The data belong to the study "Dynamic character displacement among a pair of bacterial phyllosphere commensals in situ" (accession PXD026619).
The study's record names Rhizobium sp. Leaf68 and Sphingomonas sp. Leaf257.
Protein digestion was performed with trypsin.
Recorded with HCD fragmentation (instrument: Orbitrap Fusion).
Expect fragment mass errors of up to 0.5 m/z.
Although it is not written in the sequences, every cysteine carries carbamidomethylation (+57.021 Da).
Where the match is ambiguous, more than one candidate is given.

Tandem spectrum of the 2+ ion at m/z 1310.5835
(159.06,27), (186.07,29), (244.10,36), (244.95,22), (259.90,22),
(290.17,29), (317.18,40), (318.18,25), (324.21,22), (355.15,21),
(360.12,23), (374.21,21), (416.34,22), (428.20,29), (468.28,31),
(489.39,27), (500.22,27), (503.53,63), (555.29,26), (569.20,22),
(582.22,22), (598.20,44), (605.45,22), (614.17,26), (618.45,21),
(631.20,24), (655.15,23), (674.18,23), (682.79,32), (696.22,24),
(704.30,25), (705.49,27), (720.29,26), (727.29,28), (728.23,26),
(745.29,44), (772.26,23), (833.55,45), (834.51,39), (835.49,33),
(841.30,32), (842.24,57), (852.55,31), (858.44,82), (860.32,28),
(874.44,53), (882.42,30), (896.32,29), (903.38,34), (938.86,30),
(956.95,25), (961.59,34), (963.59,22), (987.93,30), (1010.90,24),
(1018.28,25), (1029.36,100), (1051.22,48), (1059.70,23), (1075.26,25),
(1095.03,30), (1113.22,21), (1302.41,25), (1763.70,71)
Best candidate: MWGQQNLPDSSNMCHETTSVGLK
Posterior probability: 0.99
Molecular formula: C108H170N32O38S3
Mass error: +0.3 ppm
Bonds covered: 8 of 22
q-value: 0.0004
Marked peaks:
159.06	immonium W
290.17	a2
317.18	y3
416.34	y4
503.53	y5
614.17	b5-NH3
631.20	b5
705.49	y7
727.29	b6-H2O
745.29	b6
833.55	y15++
841.30	b7-NH3
858.44	b7
938.86	y17++
1059.70	y19++ or b18++